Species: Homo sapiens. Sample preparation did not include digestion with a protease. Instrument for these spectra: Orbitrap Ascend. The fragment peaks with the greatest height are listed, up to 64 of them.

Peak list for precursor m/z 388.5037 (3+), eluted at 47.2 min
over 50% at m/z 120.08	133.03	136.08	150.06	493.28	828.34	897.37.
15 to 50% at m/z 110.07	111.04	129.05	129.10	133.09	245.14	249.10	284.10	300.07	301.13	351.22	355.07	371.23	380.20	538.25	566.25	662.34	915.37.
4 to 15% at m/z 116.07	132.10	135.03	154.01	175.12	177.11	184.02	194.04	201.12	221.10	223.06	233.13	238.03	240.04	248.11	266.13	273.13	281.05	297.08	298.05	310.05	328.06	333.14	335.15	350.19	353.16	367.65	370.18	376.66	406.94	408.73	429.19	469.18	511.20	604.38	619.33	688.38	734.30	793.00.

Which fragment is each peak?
{"150.06": "y1 +M", "301.13": "b2 +YH", "429.19": "b3 +Q", "566.25": "b4 +H", "828.34": "b6 +FD", "915.37": "b7 +S", "897.37": "b7-H2O", "273.13": "a2", "538.25": "a4", "110.07": "Imm-H", "120.08": "Imm-F", "136.08": "Imm-Y"}

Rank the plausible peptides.
1) YHQHFDSVM [0.99]